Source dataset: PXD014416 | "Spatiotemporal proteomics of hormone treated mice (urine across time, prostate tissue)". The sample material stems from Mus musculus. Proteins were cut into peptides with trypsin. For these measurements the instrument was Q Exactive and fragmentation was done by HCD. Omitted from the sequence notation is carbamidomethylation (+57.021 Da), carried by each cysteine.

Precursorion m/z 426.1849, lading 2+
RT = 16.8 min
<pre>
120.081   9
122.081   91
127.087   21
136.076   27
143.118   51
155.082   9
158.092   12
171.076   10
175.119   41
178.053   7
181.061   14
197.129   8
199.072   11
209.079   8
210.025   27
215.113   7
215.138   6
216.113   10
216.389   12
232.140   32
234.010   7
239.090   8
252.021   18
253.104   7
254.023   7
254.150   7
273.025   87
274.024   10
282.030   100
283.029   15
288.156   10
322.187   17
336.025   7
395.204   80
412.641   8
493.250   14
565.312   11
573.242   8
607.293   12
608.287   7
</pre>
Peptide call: EDNGNFR (confidence 80%)
Neutral mass: 850.355 Da
Labelled peaks:
<pre>
120.081   9 "imm F"
122.081   91 "unknown"
127.087   21 "unknown"
136.076   27 "unknown"
143.118   51 "unknown"
155.082   9 "unknown"
158.092   12 "y1-NH3"
171.076   10 "unknown"
175.119   41 "y1"
178.053   7 "unknown"
181.061   14 "unknown"
197.129   8 "unknown"
199.072   11 "unknown"
209.079   8 "unknown"
210.025   27 "unknown"
215.113   7 "unknown"
215.138   6 "unknown"
216.113   10 "unknown"
216.389   12 "unknown"
232.140   32 "unknown"
234.010   7 "unknown"
239.090   8 "unknown"
252.021   18 "unknown"
253.104   7 "unknown"
254.023   7 "unknown"
254.150   7 "unknown"
273.025   87 "unknown"
274.024   10 "unknown"
282.030   100 "unknown"
283.029   15 "unknown"
288.156   10 "unknown"
322.187   17 "y2"
336.025   7 "unknown"
395.204   80 "unknown"
412.641   8 "unknown"
493.250   14 "y4"
565.312   11 "unknown"
573.242   8 "unknown"
607.293   12 "y5"
608.287   7 "unknown"
</pre>